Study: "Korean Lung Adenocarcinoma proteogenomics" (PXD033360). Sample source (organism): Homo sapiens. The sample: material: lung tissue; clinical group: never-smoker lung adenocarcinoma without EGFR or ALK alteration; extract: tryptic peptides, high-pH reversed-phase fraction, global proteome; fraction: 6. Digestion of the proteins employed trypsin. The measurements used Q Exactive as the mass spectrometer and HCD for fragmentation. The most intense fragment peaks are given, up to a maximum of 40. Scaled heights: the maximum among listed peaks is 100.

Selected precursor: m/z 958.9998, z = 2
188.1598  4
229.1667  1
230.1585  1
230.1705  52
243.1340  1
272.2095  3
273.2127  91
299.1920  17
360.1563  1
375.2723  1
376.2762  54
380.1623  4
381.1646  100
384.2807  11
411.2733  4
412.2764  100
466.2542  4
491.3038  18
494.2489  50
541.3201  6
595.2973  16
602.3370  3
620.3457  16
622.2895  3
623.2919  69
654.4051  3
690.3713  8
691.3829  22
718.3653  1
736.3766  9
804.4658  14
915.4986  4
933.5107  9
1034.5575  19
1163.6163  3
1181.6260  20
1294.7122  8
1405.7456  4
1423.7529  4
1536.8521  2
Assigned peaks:
- 376.2762: y(1)
- 491.3038: y(2)
- 620.3457: y(3)
- 691.3829: y(4)
- 804.4658: y(5)
- 933.5107: y(6)
- 1034.5575: y(7)
- 1181.6260: y(8)
- 1294.7122: y(9)
- 1423.7529: y(10)
- 381.1646: b(1)
- 494.2489: b(2)
- 623.2919: b(3)
- 736.3766: b(4)
- 602.3370: y(3)-H2O
- 915.4986: y(6)-H2O
- 1163.6163: y(8)-H2O
- 1405.7456: y(10)-H2O
- 718.3653: b(4)-H2O
- 466.2542: a(2)
- 595.2973: a(3)
- 243.1340: internal LE
- 230.1705: whole tag
Interpretation: [TMT6plex]-C[Trioxidation]LELFTELAEDK[TMT6plex] (prob. 0.90)
Modified residues: a TMT 6/10/11-plex tag on the N-terminus, trioxidation on C1 and a TMT 6/10/11-plex tag on K12
Theoretical neutral mass: 1915.9854 Da
Share of listed intensity explained: 66%
Bonds covered: 11 of 11
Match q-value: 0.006
From protein: Heat shock protein HSP 90-alpha (HSP90AA1, P07900)
Protein positions: 420-431
Species: Homo sapiens
Precursor neutral mass: 1915.985 Da